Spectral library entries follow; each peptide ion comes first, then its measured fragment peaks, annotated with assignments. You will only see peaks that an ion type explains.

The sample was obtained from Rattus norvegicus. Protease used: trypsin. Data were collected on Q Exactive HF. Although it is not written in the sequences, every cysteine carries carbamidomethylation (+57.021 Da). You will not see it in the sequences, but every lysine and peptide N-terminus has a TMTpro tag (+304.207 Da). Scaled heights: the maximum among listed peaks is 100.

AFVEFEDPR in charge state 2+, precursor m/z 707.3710
1142.569 18 b7
1027.542 3 b6
898.501 3 b5
751.431 9 b4
663.310 1 y5
622.388 6 b3
594.395 1 a3
523.320 8 b2
495.325 1 a2
376.251 8 b1
348.256 2 a1
305.214 4 whole tag
272.172 100 y2
255.145 7 y2-NH3
254.161 3 y2-H2O
175.119 15 y1
158.092 2 y1-NH3
120.081 5 F immonium
Estimated probability: 0.99

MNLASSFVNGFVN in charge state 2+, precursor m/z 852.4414
1325.680 51 b10
1268.666 5 b9
1154.620 17 b8
1055.551 33 b7
1037.539 25 b7-H2O
1027.557 10 a7
908.483 41 b6
890.472 55 b6-H2O
880.485 4 a6
821.450 22 b5
734.419 82 b4
663.382 45 b3
635.387 9 a3
550.298 20 b2
436.255 10 b1
418.208 5 y4-H2O
319.140 18 int NGF
305.214 14 whole tag
271.140 8 int VNG
247.144 8 int FV
235.108 5 int SF
232.129 13 y2
228.134 5 int NL
219.149 10 int FV-CO
215.103 6 y2-NH3
205.097 6 int GF
177.102 6 int GF-CO
172.072 10 int NG
120.081 100 F immonium
Estimated probability: 0.99